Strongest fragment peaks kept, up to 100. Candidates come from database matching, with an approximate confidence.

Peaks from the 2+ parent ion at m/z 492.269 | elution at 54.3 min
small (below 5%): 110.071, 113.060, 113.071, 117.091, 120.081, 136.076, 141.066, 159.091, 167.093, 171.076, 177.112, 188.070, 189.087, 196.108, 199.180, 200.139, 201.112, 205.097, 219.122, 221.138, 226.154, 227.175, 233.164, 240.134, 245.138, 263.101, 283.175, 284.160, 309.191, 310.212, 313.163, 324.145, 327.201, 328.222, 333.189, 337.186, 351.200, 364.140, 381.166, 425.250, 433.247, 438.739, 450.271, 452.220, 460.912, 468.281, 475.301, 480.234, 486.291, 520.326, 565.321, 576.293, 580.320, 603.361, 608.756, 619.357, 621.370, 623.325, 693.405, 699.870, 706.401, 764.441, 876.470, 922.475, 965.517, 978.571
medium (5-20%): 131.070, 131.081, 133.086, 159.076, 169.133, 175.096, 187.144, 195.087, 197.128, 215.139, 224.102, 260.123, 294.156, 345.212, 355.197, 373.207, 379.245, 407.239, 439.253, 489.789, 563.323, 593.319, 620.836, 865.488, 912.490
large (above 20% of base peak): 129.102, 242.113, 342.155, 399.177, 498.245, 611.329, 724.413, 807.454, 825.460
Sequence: ASTLIVGHW (99%)
Elemental formula: C46H70N12O12
Theoretical neutral mass: 982.5236 Da
Bond coverage: 8 of 8
Protein's organism: Homo sapiens
Fragment annotation:
205.097  y1
342.155  y2
399.177  y3
498.245  y4
611.329  y5
724.413  y6
825.460  y7
912.490  y8
159.076  b2
260.123  b3
373.207  b4
486.291  b5
324.145  y2-H2O
381.166  y3-H2O
480.234  y4-H2O
807.454  y7-H2O
141.066  b2-H2O
242.113  b3-H2O
355.197  b4-H2O
468.281  b5-H2O
131.081  a2
345.212  a4
167.093  int(GH-CO)
171.076  int(ST-H2O)
187.144  int(TL-CO)
189.087  int(ST)
195.087  int(GH)
197.128  int(TL-H2O)
199.180  int(LI-CO)
215.139  int(TL)
227.175  int(LI)
294.156  int(VGH)
310.212  int(TLI-H2O)
328.222  int(TLI)
407.239  int(IVGH)
110.071  imm(H)
159.091  imm(W)

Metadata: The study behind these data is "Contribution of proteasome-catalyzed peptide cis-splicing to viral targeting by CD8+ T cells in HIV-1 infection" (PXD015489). The biological material was derived from Homo sapiens. Cells lysed, HLA-I complexes immunoprecipitated with W6/32, peptides acid-eluted, RP-HPLC fractionated (odd/even pools without beta2-microglobulin), label-free LC-MS/MS on Orbitrap Fusion Lumos with de novo sequencing. Sample details: strain: C8166; material: T cell line cells; treatment: uninfected; extract: HLA class I-bound peptides (W6/32 immunoprecipitation). Digestion protocol: none (no protease). Instrument of acquisition: Orbitrap Fusion Lumos.